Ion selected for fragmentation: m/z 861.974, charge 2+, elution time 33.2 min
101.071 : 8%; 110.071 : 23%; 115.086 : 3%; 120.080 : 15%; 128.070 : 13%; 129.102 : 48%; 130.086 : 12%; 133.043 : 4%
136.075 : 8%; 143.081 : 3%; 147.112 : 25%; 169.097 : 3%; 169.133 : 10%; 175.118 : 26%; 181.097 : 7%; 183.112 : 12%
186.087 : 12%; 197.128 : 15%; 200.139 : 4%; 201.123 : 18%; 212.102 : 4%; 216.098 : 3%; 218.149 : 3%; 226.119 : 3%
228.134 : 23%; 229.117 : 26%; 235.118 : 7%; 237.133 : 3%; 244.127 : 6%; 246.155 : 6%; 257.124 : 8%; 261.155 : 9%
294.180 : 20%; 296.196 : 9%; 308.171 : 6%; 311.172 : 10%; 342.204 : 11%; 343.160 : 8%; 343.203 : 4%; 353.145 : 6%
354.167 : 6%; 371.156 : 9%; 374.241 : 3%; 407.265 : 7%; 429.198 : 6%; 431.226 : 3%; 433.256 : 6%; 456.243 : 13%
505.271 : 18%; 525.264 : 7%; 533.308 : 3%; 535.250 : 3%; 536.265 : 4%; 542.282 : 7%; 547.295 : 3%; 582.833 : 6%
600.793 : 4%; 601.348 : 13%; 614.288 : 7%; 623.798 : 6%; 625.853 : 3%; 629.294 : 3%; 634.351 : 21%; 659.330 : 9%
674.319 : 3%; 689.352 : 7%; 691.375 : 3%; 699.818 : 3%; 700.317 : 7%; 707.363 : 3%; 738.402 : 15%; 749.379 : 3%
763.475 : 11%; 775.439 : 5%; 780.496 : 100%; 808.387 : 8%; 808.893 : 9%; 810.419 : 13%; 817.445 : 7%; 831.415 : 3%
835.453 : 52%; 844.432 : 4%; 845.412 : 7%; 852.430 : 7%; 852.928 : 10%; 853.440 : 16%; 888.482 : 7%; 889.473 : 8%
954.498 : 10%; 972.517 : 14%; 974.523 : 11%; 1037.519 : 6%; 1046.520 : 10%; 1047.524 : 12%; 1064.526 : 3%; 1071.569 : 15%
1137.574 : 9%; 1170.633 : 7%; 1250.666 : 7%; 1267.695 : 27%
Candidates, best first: {"LDINPVVHPHGHIFK": "confident"}
Mods: none | Formula: C81H123N23O19 | Theoretical neutral mass: 1721.9366 Da | Share of listed intensity explained: 44% | Cleavages seen: 12 of 14 | From protein: Tubulin--tyrosine ligase-like protein 12 (TTLL12, Q14166) | Protein's organism: Homo sapiens | Order taken from the database: L1-D2, G11-H12
Explained peaks:
mz,ion
110.071,H immonium
120.080,F immonium
129.102,y1-H2O
130.086,y1-NH3
147.112,y1
201.123,a2
229.117,b2
294.180,y2
296.196,internal PVV
308.171,internal GHI
311.172,internal NPV
342.204,b3
343.160,internal DIN
407.265,y3
429.198,internal HPHG
433.256,internal PVVH
456.243,b4
536.265,b5-NH3
542.282,internal PHGHI
601.348,y5
625.853,y11-NH3++
634.351,y11++
689.352,internal PHGHIF
691.375,y12++
738.402,y6
835.453,y7
888.482,b8
972.517,y8
1071.569,y9
1170.633,y10
1250.666,y11-NH3
1267.695,y11

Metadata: Source organism: Homo sapiens. Conditions of this sample: run type: fraction series; strain: HCCLM3; material: cells; health: hepatocellular carcinoma; method: Q Exactive, data-dependent LC-MS/MS. The data were collected using HCD fragmentation.